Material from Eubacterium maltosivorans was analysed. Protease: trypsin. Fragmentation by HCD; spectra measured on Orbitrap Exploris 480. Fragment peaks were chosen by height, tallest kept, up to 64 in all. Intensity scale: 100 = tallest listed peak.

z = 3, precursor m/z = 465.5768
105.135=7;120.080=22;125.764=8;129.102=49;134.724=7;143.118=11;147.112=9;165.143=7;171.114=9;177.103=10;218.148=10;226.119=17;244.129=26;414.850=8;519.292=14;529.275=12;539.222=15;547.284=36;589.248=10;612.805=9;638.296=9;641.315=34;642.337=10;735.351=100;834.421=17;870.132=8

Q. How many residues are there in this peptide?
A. The peptide is 12 residues long.

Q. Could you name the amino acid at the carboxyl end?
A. Lysine, i.e. K.

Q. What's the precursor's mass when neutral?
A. 1393.709 Da; that is (m/z − 1.00728) times 3.

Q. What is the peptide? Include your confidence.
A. LGFDKVPVC[Propionamide]M[Oxidation]AK (very likely)

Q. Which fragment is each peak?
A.
immonium F	120.080
y1-18	129.102
a2	143.118
y1	147.112
b2	171.114
y2	218.148
int. DK	244.129
y4	539.222
int. PVC[Propionamide]M[Oxidation]A	589.248
y10(2+)	612.805
y5	638.296
y11(2+)	641.315
y6	735.351
y7	834.421

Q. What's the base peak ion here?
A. m/z 735.351 is due to y6, that is, the last 6 residues (PVCMAK), charge 1+.

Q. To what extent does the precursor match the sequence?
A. Calculated m/z: 465.5772; error: -0.9 ppm.

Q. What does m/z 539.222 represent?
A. For m/z 539.222, the assignment is y4: the last 4 residues (CMAK), charge 1+.

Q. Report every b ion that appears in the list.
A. b2.